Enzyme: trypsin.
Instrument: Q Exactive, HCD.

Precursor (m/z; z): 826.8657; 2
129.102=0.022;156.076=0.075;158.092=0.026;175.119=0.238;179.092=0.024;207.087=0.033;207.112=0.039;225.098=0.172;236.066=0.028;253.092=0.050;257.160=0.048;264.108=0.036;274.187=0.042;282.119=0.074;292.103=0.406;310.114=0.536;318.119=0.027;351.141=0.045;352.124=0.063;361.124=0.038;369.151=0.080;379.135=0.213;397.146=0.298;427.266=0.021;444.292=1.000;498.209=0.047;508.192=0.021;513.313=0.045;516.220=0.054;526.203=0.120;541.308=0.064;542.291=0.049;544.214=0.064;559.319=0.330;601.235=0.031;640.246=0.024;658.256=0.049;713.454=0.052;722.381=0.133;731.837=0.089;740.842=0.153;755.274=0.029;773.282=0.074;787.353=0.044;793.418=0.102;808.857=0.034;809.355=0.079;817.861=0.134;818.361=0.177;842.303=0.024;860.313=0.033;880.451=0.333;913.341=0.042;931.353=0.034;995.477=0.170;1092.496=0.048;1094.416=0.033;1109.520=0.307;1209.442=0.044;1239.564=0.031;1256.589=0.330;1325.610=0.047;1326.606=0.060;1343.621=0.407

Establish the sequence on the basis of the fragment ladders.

With m/z 826.8657 and charge 2+, the precursor has a neutral mass of 1651.717 Da.

Reading the y ions from the C-terminus, with water plus a proton (19.018) as the start:
y1 175.119: +156.101 = R
y2 274.187: +99.068 = V
y4 444.292: +170.105 = a gap that fits A + V, or G + L/I (order open)
y5 559.319: +115.027 = tentatively D
y6 722.381: +163.062 = Y
y7 793.418: +71.037 = A
y8 880.451: +87.033 = S
y9 995.477: +115.026 = D
y10 1109.520: +114.043 = N
y11 1256.589: +147.069 = F
y12 1343.621: +87.032 = S
Difference between MH+ and the last y ion: 309.10 = a gap of unknown composition

b-ion ladder, read starting at the N-terminus, from a single proton (1.007):
b(n) 310.114: +309.107 = a gap of unknown composition
b(n) 397.146: +87.032 = S
b(n) 544.214: +147.068 = F
b(n) 658.256: +114.042 = N
b(n) 773.282: +115.026 = D
b(n) 860.313: +87.031 = S
b(n) 931.353: +71.040 = A
b(n) 1094.416: +163.063 = Y
b(n) 1209.442: +115.026 = tentatively D

Reading, N- to C-terminus: [gap 309.107]SFNDSAY[gap 115.026][gap 170.105]VR (unresolved stretches are given as masses).

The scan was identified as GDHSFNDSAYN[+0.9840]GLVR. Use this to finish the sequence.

GDH weighs 309.107, for the gap of 309.107.
N[+0.9840] weighs 115.027, for the gap of 115.026.
GL weighs 170.106, for the gap of 170.105.
The peptide's calculated mass is 1651.723 Da.

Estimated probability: 99%
Fragment ions: 175.119 (y1) | 274.187 (y2) | 444.292 (y4) | 559.319 (y5) | 722.381 (y6) | 793.418 (y7) | 880.451 (y8) | 995.477 (y9) | 1109.520 (y10) | 1256.589 (y11) | 1343.621 (y12) | 740.842 (y13 2+) | 310.114 (b3) | 397.146 (b4) | 544.214 (b5) | 658.256 (b6) | 773.282 (b7) | 860.313 (b8) | 931.353 (b9) | 1094.416 (b10) | 1209.442 (b11) | 158.092 (y1-NH3) | 257.160 (y2-NH3) | 427.266 (y4-NH3) | 542.291 (y5-NH3) | 1092.496 (y10-NH3) | 1239.564 (y11-NH3) | 1325.610 (y12-H2O) | 731.837 (y13-H2O 2+) | 292.103 (b3-H2O) | 379.135 (b4-H2O) | 526.203 (b5-H2O) | 640.246 (b6-H2O) | 755.274 (b7-H2O) | 842.303 (b8-H2O) | 913.341 (b9-H2O) | 282.119 (a3) | 369.151 (a4) | 516.220 (a5) | 817.861 (parent-H2O 2+) | 818.361 (parent-NH3 2+) | 207.087 (HS-H2O internal) | 225.098 (HS internal) | 253.092 (DH internal) | 1326.606 (y12-H2O isotope)